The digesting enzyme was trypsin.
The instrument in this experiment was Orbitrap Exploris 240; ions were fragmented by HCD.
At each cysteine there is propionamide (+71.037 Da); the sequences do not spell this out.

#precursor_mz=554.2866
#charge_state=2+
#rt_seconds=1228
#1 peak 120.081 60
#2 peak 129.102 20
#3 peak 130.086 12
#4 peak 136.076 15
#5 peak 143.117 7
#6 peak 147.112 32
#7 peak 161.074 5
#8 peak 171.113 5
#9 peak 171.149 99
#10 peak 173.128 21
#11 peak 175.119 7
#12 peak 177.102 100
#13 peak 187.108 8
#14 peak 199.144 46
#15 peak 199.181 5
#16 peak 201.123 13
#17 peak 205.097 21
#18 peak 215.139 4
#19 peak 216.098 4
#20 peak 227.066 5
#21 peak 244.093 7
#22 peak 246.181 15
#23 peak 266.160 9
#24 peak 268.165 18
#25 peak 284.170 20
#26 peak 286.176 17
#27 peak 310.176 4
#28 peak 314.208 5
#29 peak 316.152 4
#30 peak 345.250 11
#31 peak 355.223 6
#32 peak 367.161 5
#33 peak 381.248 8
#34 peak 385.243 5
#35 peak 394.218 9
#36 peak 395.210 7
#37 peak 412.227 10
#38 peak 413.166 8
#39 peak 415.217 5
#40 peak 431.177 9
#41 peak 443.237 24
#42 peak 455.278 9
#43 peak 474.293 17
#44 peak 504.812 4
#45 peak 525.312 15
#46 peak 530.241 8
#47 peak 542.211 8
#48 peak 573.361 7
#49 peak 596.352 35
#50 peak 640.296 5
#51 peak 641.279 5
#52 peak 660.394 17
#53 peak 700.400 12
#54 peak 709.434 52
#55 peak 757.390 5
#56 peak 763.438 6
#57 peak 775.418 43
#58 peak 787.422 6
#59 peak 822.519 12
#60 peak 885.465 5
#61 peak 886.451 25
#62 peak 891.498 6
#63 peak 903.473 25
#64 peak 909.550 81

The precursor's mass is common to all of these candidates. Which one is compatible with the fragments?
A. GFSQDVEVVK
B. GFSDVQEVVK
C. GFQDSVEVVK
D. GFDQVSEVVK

C, sequence GFQDSVEVVK. For the b and y ions, the match counts are 7 for A, 6 for B, 9 for C and 7 for D.

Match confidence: secure
Peak assignments: immonium F at 120.081, y1-H2O at 129.102, y1-NH3 at 130.086, y1 at 147.112, a2 at 177.102, b2 at 205.097, y2 at 246.181, SVE internal at 316.152, y3 at 345.250, SVEV internal at 415.217, DSVE internal at 431.177, y8-H2O 2+ at 443.237, y4 at 474.293, y5 at 573.361, y6 at 660.394, y7 at 775.418, y8-H2O at 885.465, y8-NH3 at 886.451, y8 at 903.473
Apparently also in the isolation window: VVSILAIQHK (2+), giving b2 at 199.144, y2 at 284.170, b3 at 286.176, y3 at 412.227, y4 at 525.312, y5 at 596.352, y6 at 709.434, y7 at 822.519, y8 at 909.550